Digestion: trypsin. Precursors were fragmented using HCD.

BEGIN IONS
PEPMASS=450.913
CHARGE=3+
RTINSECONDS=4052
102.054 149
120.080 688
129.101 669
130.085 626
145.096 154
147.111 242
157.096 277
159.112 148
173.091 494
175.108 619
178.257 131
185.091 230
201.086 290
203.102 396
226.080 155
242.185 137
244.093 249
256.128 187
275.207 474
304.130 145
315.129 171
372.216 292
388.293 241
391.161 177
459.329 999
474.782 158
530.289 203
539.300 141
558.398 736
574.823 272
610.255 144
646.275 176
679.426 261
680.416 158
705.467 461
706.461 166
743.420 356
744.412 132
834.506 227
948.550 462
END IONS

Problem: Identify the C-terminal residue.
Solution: Lysine (K).

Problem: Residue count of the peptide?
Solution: It has 12 residues.

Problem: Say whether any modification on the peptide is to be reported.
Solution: No, there is none to report.

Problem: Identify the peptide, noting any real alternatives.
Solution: TTAENEFVALKK
Confidence in the match: secure, 99%

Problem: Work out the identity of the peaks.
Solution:
- y4, 459.329
- y5, 558.398
- immonium F, 120.080
- y1-H2O, 129.101
- y1-NH3, 130.085
- a2, 175.108
- internal-TA, 173.091
- y2, 275.207
- y8, 948.550
- y6, 705.467
- b2, 203.102
- internal-AE, 201.086
- y10++, 574.823
- internal-EN, 244.093
- y1, 147.111
- y3, 388.293
- b2-H2O, 185.091
- y7, 834.506
- y9-H2O++, 530.289
- b3-H2O, 256.128
- internal-NEF, 391.161
- b6, 646.275
- internal-AEN, 315.129
- y8++, 474.782
- internal-EN-H2O, 226.080
- internal-TA-CO, 145.096
- immonium E, 102.054
- y9++, 539.300
- internal-LK, 242.185

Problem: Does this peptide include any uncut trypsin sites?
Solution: 1 in total, after K11.

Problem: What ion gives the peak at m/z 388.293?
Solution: Assignment for m/z 388.293: y3, i.e. the last 3 residues (LKK), charge 1+.